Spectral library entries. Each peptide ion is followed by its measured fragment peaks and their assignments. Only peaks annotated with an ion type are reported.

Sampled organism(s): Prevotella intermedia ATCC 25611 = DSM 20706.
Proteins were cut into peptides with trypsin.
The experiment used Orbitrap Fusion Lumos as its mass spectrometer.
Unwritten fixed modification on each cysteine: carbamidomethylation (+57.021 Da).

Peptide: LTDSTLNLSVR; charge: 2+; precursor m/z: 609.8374
86.096	33	imm(L/I)
171.076	3	internal ST-H2O
175.118	12	y_1
187.144	44	a_2
189.086	4	internal ST
197.128	10	b_2-H2O
203.066	2	internal DS
215.139	30	b_2
217.082	6	internal TD
274.187	4	y_2
286.103	6	internal TDS-H2O
304.113	3	internal TDS
312.155	9	b_3-H2O
330.165	8	b_3
361.219	16	y_3
399.188	3	b_4-H2O
417.196	3	b_4
474.303	10	y_4
500.235	3	b_5-H2O
571.315	4	y_5-NH3
588.346	37	y_5
613.322	2	b_6-H2O
701.430	35	y_6
802.478	29	y_7
889.510	51	y_8
986.529	8	y_9-H2O
1004.536	100	y_9
1087.569	4	y_10-H2O
1105.584	30	y_10
Estimated confidence: 99%

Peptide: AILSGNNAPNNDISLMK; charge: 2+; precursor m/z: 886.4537
129.102	7	y_1-H2O
130.086	5	y_1-NH3
147.113	14	y_1
157.133	42	a_2
173.128	4	internal LS-CO
185.128	44	b_2
201.123	13	internal LS
278.154	16	y_2
298.213	10	b_3
326.146	5	internal PNN
373.147	5	internal SGNN
385.245	4	b_4
391.238	9	y_3
441.173	33	internal PNND
478.270	29	y_4
516.264	7	y_9(2+)
554.259	11	internal PNNDI
591.355	13	y_5
641.289	7	internal PNNDIS
653.330	4	b_7-NH3
706.378	7	y_6
741.391	8	b_8
820.424	6	y_7
934.467	8	y_8
1014.500	9	y_9-NH3
1031.520	100	y_9
1102.557	18	y_10
1103.560	19	y_10 M+1
1216.599	9	y_11
1387.667	7	y_13
1388.666	11	y_13 M+1
1457.667	4	y_14-NH3
1474.699	9	y_14
1475.698	10	y_14 M+1
Estimated confidence: 99%

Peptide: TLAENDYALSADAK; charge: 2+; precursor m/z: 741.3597
129.102	6	y_1-H2O
130.086	3	y_1-NH3
136.076	12	imm(Y)
147.113	7	y_1
157.134	2	internal LA-CO
173.092	6	internal AE-CO
185.129	3	internal LA
187.144	100	a_2
201.087	11	internal AE
215.139	52	b_2
218.150	13	y_2
226.082	2	internal EN-H2O
230.077	3	internal ND
244.093	2	internal EN
268.166	3	b_3-H2O
274.104	3	internal SAD
286.177	16	b_3
315.131	3	internal AEN
333.178	12	y_3
345.141	2	internal SADA
350.135	2	internal DYA
393.141	4	internal NDY
404.215	9	y_4
415.219	3	b_4
430.158	6	internal AEND
464.179	5	internal NDYA
491.247	32	y_5
604.331	22	y_6
627.264	3	b_6-NH3
675.369	29	y_7
732.846	2	prec-NH3(2+)
838.432	23	y_8
953.459	16	y_9
1067.502	28	y_10
1178.534	4	y_11-H2O
1196.544	21	y_11
1249.568	3	y_12-H2O
1250.560	3	y_12-NH3
1267.581	43	y_12
Estimated confidence: 99%

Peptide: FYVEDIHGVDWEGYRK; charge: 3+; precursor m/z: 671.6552
110.071	11	imm(H)
120.081	72	imm(F)
136.076	52	imm(Y)
159.092	3	imm(W)
195.088	2	internal HG
201.124	3	internal VE-CO
229.118	4	internal VE
235.144	6	internal YV-CO
251.151	5	internal IH
263.139	4	internal YV
283.145	100	a_2
303.214	2	y_2
311.139	35	b_2
344.146	14	internal VED
366.178	3	internal DIH
409.184	3	internal HGVD
495.220	5	internal EDIH
507.210	3	internal YVED
523.299	17	y_4
614.797	2	y_10-H2O(2+)
615.294	3	y_10-NH3(2+)
623.803	31	y_10(2+)
652.340	7	y_5
680.345	15	y_11(2+)
737.859	12	y_12(2+)
793.375	13	y_13-H2O(2+)
802.380	26	y_13(2+)
838.422	28	y_6
842.910	7	y_14-H2O(2+)
851.914	69	y_14(2+)
933.446	21	y_15(2+)
933.947	27	y_15(2+) M+1
936.428	2	y_7-NH3
953.449	21	y_7
1052.516	9	y_8
1091.529	2	y_9-H2O
1092.519	3	y_9-NH3
1109.539	58	y_9
1175.537	2	b_10
1246.598	18	y_10
Estimated confidence: 99%

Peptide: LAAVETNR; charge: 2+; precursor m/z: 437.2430
86.096	92	imm(L/I)
102.055	1	imm(E)
112.087	2	imm(R-NH3)
115.087	4	internal AA-CO
143.081	4	internal AA
143.118	24	internal AV-CO
157.134	76	a_2
158.092	3	y_1-NH3
171.113	11	internal AV
175.119	14	y_1
185.129	82	b_2
201.124	1	internal VE-CO
213.087	1	internal ET-H2O
216.098	2	internal TN
229.118	4	internal VE
231.098	1	internal ET
242.150	2	internal AAV
256.166	26	b_3
272.136	6	y_2-NH3
289.162	3	y_2
300.155	3	internal AVE
309.664	2	y_5(2+)
373.183	6	y_3-NH3
390.210	26	y_3
501.242	8	y_4-H2O
502.229	4	y_4-NH3
519.253	66	y_4
601.298	2	y_5-NH3
618.321	43	y_5
671.349	2	y_6-H2O
672.336	4	y_6-NH3
689.358	100	y_6
743.373	2	y_7-NH3
760.395	49	y_7
Estimated confidence: 99%

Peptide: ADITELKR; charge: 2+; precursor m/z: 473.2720
84.081	3	imm(K-NH3)
86.096	63	imm(L/I)
159.077	10	a_2
175.119	19	y_1
187.072	15	b_2
187.144	4	internal IT-CO
197.129	2	internal IT-H2O
201.124	11	internal DI-CO
203.103	1	internal TE-CO
215.139	5	internal IT
229.119	2	internal DI
231.098	3	internal TE
242.187	2	internal LK
264.169	1	y_4-H2O(2+)
272.161	2	a_3
286.188	2	y_2-NH3
300.156	5	b_3
303.215	6	y_2
312.156	1	internal DIT-H2O
314.693	2	y_5-H2O(2+)
323.698	16	y_5(2+)
326.172	1	internal ITE-H2O
330.167	1	internal DIT
344.182	2	internal ITE
371.235	3	y_6-H2O(2+)
380.241	20	y_6(2+)
383.194	3	b_4-H2O
399.272	1	y_3-NH3
401.204	3	b_4
416.299	19	y_3
428.749	2	y_7-H2O(2+)
437.754	12	y_7(2+)
464.267	2	prec-H2O(2+)
512.236	1	b_5-H2O
527.331	2	y_4-H2O
545.342	33	y_4
628.379	4	y_5-H2O
629.366	4	y_5-NH3
646.390	100	y_5
741.464	1	y_6-H2O
742.452	1	y_6-NH3
759.473	22	y_6
874.500	8	y_7
Estimated confidence: 99%